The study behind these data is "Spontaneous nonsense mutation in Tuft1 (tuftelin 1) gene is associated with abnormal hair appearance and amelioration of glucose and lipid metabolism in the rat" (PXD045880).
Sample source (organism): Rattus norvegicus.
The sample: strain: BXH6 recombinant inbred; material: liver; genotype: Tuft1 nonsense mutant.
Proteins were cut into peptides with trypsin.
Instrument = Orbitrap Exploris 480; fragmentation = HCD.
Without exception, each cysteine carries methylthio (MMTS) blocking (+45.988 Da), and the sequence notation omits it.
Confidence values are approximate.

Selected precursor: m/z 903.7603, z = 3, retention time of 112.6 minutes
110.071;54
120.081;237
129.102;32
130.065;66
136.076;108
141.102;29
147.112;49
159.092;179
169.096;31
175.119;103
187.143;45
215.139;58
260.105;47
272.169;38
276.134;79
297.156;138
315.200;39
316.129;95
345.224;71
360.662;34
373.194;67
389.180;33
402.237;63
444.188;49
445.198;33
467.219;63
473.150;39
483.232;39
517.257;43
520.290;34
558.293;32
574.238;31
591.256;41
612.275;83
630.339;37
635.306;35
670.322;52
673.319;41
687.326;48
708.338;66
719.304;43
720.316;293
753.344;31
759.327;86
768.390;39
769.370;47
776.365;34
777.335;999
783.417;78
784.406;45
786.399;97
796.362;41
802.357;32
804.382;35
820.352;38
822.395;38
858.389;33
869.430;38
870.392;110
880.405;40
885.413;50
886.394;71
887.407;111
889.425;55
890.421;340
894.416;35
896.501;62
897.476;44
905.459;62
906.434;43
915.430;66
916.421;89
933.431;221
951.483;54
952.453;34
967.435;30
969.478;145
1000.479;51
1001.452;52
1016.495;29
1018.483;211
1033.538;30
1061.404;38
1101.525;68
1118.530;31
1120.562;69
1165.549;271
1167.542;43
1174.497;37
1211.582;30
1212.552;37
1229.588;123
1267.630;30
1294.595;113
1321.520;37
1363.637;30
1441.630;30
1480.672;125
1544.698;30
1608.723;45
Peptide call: ITGTNAEVM[Oxidation]PAQWEFQIGPCEGIR
ID confidence: almost certain, 99%
Modifications: oxidation on M9 | Formula: C117H181N31O37S3 | Theoretical neutral mass: 2708.2397 Da | Precursor error: +7.2 ppm | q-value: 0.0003 | Source protein: Glutamine synthetase (Glul, P09606) | Location: 190-213 | Organism: Rattus norvegicus | Order not shown by the fragments: I1-T2, G3-A6, P10-A11, P19-E21, G22-I23
Peak identities:
immonium F: 120.081
internal PA-CO: 141.102
immonium W: 159.092
internal PA: 169.096
y1: 175.119
a2: 187.143
b2: 215.139
internal FQ: 276.134
internal PAQ: 297.156
internal WE: 316.129
y3: 345.224
y6²⁺: 360.662
internal QWE: 444.188
internal PAQW: 483.232
b6: 558.293
internal QWEF: 591.256
internal PAQWE: 612.275
b7: 687.326
y6: 720.316
y7-H2O: 759.327
b8-H2O: 768.390
b8-NH3: 769.370
y7: 777.335
b8: 786.399
y13-NH3²⁺: 796.362
b9-CH4SO: 869.430
y15-NH3²⁺: 880.405
y8: 890.421
b9-H2O: 915.430
b9: 933.431
y9-H2O: 1000.479
y9-NH3: 1001.452
y9: 1018.483
b11: 1101.525
y10: 1165.549
b12-H2O: 1211.582
b12-NH3: 1212.552
b12: 1229.588
y11: 1294.595
y12: 1480.672
b14: 1544.698
y13: 1608.723